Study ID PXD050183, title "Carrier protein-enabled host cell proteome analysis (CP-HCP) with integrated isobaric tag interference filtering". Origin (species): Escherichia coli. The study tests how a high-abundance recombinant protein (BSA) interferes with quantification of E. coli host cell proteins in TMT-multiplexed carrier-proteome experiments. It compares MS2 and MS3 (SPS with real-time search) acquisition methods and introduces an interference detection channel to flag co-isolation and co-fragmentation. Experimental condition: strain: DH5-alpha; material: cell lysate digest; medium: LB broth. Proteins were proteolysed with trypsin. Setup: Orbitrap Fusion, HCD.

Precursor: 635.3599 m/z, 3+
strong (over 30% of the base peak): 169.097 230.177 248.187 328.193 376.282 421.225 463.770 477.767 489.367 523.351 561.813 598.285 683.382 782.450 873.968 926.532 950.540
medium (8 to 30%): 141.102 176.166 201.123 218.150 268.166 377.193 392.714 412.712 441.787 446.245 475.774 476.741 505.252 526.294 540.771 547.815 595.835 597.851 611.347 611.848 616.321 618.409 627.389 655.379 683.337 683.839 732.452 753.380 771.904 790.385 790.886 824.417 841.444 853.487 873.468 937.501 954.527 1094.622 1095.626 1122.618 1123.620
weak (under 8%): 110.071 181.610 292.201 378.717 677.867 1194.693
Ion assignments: 376.282 (y1), 523.351 (y2), 683.382 (y3), 782.450 (y4), 853.487 (y5), 950.540 (y6), 475.774 (y6++), 655.379 (b4), 328.193 (b4++), 392.714 (b5++), 841.444 (b6), 421.225 (b6++), 954.527 (b7), 477.767 (b7++), 526.294 (b8++), 1122.618 (b9), 561.813 (b9++), 611.347 (b10++), 824.417 (b6-NH3), 412.712 (b6-NH3++), 937.501 (b7-NH3), 926.532 (a7), 1094.622 (a9), 141.102 (internal PA-CO), 169.097 (internal PA), 268.166 (internal GIP), 611.848 (b10++ isotope), 1095.626 (a9 isotope), 1123.620 (b9 isotope)
Possible peptides:
1) [TMT6plex]-GRPDEGIPAVC[Carbamidomethyl]FK[TMT6plex] (confident, 99%)
Modifications: a TMT 6/10/11-plex tag on the N-terminus, carbamidomethylation on C11 and a TMT 6/10/11-plex tag on K13; Monoisotopic mass: 1903.0391 Da; Error: +9.8 ppm; Matched intensity: 53%; Neutral mass: 1903.058 Da